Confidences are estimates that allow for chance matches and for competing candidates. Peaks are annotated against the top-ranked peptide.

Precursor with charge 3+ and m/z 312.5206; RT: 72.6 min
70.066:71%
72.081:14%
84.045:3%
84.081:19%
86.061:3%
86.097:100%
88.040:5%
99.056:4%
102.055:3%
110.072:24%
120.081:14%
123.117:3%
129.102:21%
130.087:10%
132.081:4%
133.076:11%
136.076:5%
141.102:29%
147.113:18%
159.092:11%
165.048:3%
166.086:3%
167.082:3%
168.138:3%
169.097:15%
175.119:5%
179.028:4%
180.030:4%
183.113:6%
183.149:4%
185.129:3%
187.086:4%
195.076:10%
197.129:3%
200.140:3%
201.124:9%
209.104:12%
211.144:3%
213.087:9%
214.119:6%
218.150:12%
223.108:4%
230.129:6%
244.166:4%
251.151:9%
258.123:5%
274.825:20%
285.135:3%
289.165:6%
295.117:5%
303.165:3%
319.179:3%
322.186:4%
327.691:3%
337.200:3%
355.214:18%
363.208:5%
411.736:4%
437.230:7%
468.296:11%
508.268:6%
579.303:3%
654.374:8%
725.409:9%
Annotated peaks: 147.113 [y1+ +K], 218.150 [y2+ +A], 355.214 [y3+ +H], 468.296 [y4+ +L], 654.374 [y5+ +W], 327.691 [y5++], 725.409 [y6+ +A], 363.208 [y6++], 411.736 [y7++ +P], 274.825 [y7+++], 211.144 [b2+ +LP], 129.102 [y1-H2O+], 130.087 [y1-NH3+], 200.140 [y2-H2O+], 201.124 [y2-NH3+], 337.200 [y3-H2O+], 319.179 [y5-NH3++], 183.149 [a2+], 141.102 [PA-CO internal], 169.097 [PA internal], 209.104 [HA internal], 230.129 [AW-CO internal], 251.151 [LH internal], 258.123 [AW internal], 322.186 [LHA internal], 437.230 [WLH internal], 508.268 [AWLH internal], 70.066 [immonium P], 84.081 [immonium K-NH3], 86.097 [immonium L/I], 110.072 [immonium H], 159.092 [immonium W]
Leading candidate: LPAWLHAK [0.99]
Molecular formula: C46H70N12O9 | Cleavages seen: 7 of 7 | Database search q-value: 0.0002 | Taxon: Caenorhabditis elegans | Residues the ladder does not order: none

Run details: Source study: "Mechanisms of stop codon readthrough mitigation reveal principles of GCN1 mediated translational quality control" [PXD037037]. Species listed for the study: Caenorhabditis elegans and Homo sapiens. Proteolysis: trypsin. Acquisition details: instrument Q Exactive HF, fragmentation HCD.